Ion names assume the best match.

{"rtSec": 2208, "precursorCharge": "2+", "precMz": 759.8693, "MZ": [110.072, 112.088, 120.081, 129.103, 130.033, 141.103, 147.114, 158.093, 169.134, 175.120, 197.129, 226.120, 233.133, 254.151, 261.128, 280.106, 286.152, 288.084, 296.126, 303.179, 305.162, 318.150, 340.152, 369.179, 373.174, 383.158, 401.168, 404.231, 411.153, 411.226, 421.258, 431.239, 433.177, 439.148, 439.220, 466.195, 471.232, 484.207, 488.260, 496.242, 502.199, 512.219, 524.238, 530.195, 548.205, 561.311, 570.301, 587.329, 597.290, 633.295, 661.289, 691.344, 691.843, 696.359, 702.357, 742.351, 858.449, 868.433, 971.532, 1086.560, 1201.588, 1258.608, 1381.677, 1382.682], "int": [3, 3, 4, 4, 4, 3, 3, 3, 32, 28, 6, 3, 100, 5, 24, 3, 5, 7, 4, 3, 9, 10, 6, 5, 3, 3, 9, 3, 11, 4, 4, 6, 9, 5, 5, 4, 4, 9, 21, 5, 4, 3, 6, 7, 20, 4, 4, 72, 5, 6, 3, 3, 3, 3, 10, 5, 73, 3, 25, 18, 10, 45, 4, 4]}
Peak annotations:
175.120  y1
303.179  y2
431.239  y4
488.260  y5
587.329  y6
702.357  y7
858.449  y9
971.532  y10
1086.560  y11
1201.588  y12
1258.608  y13
261.128  b2
318.150  b3
433.177  b4
548.205  b5
661.289  b6
158.093  y1-17
286.152  y2-17
471.232  y5-17
570.301  y6-17
197.129  b2-64
254.151  b3-64
369.179  b4-64
484.207  b5-64
530.195  b5-18
597.290  b6-64
696.359  b7-64
742.351  b7-18
233.133  a2
633.295  a6
288.084  GDD internal
401.168  IGDD internal
112.088  imm R-17
Match: M(ox)IGDDIVGDVGGAQR
Confidence: 99%
Other candidates: -
Modified residues: oxidation on M1 | Monoisotopic mass: 1517.7144 Da | Precursor error: +6.3 ppm | Explained intensity: 78% | Backbone bonds with an ion: 11 of 14 | Precursor neutral mass: 1517.724 Da

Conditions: Material from Homo sapiens was analysed. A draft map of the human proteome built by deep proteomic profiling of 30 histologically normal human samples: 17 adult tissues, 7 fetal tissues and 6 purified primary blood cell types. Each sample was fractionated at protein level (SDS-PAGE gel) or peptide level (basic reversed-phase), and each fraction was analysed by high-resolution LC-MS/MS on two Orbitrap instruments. Sample conditions: clinical group: histologically normal; time: adult; material: liver; extract: basic reversed-phase peptide fractionation; method: basic reversed-phase fractionation, LTQ Orbitrap Velos; fraction: 01. For these spectra the fragmentation method was HCD.